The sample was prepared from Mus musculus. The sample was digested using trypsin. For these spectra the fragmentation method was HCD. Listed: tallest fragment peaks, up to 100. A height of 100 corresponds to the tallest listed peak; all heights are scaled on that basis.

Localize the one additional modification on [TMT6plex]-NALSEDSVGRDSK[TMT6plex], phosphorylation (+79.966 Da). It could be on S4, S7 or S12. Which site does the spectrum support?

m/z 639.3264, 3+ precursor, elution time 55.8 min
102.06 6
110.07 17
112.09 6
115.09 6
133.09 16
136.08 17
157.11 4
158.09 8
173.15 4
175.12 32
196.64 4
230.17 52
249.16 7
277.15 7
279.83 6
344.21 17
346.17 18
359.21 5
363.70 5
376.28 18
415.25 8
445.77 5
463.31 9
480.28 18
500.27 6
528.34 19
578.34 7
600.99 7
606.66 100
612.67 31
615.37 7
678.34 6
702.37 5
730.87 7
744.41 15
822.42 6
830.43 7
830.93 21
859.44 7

The modified residue is S7: [TMT6plex]-NALSEDS[Phospho]VGRDSK[TMT6plex]. When tested against b4 at 615.37, b5 at 744.41 and b6 at 859.44, the placement at S7 holds and the placement at S4 does not. The modification must be on S7, not on S12, to fit y6++ at 445.77, y2 at 463.31 and y3 at 578.34.

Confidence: 0.99
Interpreted peaks: 102.06 (imm(E)); 112.09 (imm(R-NH3)); 230.17 (cleaved tag); 344.21 (b1); 376.28 (y1); 415.25 (b2); 445.77 (y6++); 463.31 (y2); 480.28 (y7-H3PO4++); 528.34 (b3); 578.34 (y3); 606.66 (prec-H3PO4+++); 615.37 (b4); 678.34 (b11-H3PO4++); 702.37 (y11-H3PO4++); 744.41 (b5); 859.44 (b6)